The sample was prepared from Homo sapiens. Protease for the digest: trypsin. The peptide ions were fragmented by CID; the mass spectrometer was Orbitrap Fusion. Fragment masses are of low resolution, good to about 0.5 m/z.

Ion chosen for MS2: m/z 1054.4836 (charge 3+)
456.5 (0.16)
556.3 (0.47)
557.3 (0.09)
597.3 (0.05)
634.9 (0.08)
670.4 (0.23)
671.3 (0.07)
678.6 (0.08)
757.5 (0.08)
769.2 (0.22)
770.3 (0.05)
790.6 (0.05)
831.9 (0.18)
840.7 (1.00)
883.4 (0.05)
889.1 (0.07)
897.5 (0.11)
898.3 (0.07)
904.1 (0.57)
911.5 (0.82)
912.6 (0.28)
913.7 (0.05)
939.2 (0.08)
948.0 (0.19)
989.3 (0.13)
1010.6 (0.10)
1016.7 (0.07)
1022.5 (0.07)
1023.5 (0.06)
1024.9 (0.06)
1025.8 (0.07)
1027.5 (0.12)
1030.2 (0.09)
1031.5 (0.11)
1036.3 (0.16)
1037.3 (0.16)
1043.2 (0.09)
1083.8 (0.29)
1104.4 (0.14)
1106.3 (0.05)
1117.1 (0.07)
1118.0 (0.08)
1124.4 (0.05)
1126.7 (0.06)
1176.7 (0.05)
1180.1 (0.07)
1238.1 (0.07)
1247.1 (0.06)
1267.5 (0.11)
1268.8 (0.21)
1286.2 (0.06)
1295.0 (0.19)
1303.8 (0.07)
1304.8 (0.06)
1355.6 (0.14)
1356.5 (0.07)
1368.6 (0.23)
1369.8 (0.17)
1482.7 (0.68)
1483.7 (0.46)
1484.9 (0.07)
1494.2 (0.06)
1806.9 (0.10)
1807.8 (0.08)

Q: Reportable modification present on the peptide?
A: Yes, namely a TMT 6/10/11-plex tag on the N-terminus and acetylation on K25.

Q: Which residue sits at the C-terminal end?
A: Arginine [R].

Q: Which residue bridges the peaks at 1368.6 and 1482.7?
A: The step is 114.1; asparagine (N) has residue mass 114.0 and matches it.

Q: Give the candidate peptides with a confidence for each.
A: (+229.16)-NDQDTWDYTNPNLSGQGDPGSNPNK(+42.01)R (confident, 99%)

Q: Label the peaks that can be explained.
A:
456.5: y8^2+
556.3: y4
557.3: y4 M+1
634.9: y12^2+
670.4: y5
671.3: y5 M+1
678.6: y13^2+
757.5: y6
840.7: y16^2+
897.5: y17^2+
904.1: b13^2+
911.5: y8
912.6: y8 M+1
989.3: b6
1031.5: b16-H2O^2+ or b16-NH3^2+
1104.4: b7
1117.1: b18-H2O^2+
1180.1: y21^2+
1267.5: b8
1268.8: y12
1303.8: b22^2+
1355.6: y13
1356.5: y13 M+1
1368.6: b9
1482.7: b10
1483.7: b10 M+1
1494.2: b25^2+
1806.9: b13
1807.8: b13 M+1

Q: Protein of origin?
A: Heterogeneous nuclear ribonucleoprotein L (HNRNPL, P14866), residues 278 to 303.

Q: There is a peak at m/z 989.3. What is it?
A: Assignment for m/z 989.3: b6, i.e. the first 6 residues (NDQDTW), charge 1+.

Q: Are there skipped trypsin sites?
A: None were missed.

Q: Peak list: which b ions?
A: b6, b7, b8, b9, b10, b13, b22 and b25.